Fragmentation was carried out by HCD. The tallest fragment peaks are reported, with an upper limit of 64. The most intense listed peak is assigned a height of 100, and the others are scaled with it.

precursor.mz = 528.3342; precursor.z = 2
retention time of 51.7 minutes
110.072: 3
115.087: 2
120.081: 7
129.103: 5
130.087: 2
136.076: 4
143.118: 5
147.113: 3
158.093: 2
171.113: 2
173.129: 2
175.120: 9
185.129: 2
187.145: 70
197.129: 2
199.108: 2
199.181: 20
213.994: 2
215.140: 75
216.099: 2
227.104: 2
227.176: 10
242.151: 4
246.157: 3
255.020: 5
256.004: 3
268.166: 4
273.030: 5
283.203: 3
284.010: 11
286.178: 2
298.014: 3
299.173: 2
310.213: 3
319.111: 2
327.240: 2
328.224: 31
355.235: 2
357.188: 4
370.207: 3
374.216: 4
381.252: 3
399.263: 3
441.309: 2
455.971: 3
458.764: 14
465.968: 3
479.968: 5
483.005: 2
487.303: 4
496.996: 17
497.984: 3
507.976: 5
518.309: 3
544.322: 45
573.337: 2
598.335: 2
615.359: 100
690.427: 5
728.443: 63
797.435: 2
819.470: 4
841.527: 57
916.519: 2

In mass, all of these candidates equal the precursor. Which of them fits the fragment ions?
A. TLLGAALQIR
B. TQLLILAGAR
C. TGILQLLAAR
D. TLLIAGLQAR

Answer: D (TLLIAGLQAR). How many b and y ions does each candidate match? 5 for A, 4 for B, 2 for C and 11 for D.

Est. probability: 0.99
Peak assignments:
internal-GL-CO	143.118
y(1)-NH3	158.093
internal-GL	171.113
y(1)	175.120
internal-IA	185.129
a(2)	187.145
b(2)-H2O	197.129
internal-LL-CO	199.181
b(2)	215.140
internal-LL	227.176
internal-LQ	242.151
y(2)	246.157
internal-GLQ	299.173
b(3)-H2O	310.213
b(3)	328.224
internal-LIAG	355.235
y(3)-NH3	357.188
internal-AGLQ	370.207
y(3)	374.216
b(4)	441.309
y(4)	487.303
y(5)	544.322
y(6)-NH3	598.335
y(6)	615.359
y(7)	728.443
y(8)	841.527